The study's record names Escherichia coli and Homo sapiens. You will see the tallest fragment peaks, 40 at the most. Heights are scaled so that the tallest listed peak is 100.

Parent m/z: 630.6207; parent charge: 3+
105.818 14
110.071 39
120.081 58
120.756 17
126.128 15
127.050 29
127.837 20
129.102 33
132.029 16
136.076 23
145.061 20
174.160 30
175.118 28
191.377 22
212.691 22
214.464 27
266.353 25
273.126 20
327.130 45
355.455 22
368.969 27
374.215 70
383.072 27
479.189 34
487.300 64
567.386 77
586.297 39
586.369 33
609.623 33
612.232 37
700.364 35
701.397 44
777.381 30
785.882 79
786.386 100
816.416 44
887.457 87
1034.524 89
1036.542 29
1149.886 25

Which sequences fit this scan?
GDM(+15.99)GDVQHFADDVIAQR - 99%

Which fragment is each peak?
110.071 is imm. H | 120.081 is imm. F | 145.061 is a2 | 175.118 is y1 | 374.215 is y3 | 487.300 is y4 | 586.297 is y10++ | 586.369 is y5 | 701.397 is y6 | 777.381 is y14-NH3++ | 785.882 is y14++ | 786.386 is y14++ 13C | 816.416 is y7 | 887.457 is y8 | 1034.524 is y9

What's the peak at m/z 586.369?
At m/z 586.369 the ion is y5, which denotes the last 5 residues (VIAQR), charge 1+.

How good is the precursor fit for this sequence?
theoretical_mz=630.6197; error=+1.5 ppm.

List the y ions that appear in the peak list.
y1, y3, y4, y5, y6, y7, y8, y9, y10 and y14.